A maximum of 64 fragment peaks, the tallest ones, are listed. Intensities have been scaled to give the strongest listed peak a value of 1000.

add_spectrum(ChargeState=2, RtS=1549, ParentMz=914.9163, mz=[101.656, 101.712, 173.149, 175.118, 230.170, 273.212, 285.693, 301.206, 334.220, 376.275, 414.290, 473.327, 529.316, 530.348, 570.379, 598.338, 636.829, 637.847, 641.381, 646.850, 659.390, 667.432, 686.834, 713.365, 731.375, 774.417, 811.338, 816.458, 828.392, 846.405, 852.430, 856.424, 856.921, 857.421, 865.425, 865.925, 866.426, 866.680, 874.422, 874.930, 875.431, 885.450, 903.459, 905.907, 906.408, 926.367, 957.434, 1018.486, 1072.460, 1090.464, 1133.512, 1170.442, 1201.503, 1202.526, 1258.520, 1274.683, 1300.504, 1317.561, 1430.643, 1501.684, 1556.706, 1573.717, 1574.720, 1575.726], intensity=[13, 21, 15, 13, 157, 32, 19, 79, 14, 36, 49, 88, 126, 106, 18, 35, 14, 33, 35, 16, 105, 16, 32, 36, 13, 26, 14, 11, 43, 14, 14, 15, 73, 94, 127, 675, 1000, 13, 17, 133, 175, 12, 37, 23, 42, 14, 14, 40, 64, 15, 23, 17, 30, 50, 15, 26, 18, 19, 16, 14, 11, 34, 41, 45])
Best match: [TMT6plex]-LAS[Phospho]DDDEDEGPK[TMT6plex] (prob. 70%) / other (prob. 30%)
Measured neutral mass: 1827.818 Da
Fragment assignments:
  230.170 tag ion
  376.275 y1
  414.290 b2
  473.327 y2
  530.348 y3
  598.338 b4-H3PO4
  641.381 y4-H2O
  659.390 y4
  713.365 b5-H3PO4
  774.417 y5
  811.338 b5
  828.392 b6-H3PO4
  865.925 p-H3PO4++
  866.426 p-H3PO4++ 13C
  885.450 y6-H2O
  903.459 y6
  905.907 p-H2O++
  906.408 p-NH3++
  926.367 b6
  957.434 b7-H3PO4
  1018.486 y7
  1072.460 b8-H3PO4
  1133.512 y8
  1170.442 b8
  1201.503 b9-H3PO4
  1258.520 b10-H3PO4
  1317.561 y10-H3PO4

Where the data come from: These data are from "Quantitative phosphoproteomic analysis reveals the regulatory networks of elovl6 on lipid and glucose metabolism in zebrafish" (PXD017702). The biological material was derived from Danio rerio. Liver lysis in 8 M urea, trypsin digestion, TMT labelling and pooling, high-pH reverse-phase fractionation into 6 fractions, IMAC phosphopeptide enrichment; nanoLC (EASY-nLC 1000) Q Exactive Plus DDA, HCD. Sample details: material: liver; extract: IMAC phosphopeptide enrichment; tmt mix: wild type and elovl6 knockout livers. Protein cleavage by trypsin. Instrument: Q Exactive Plus, HCD.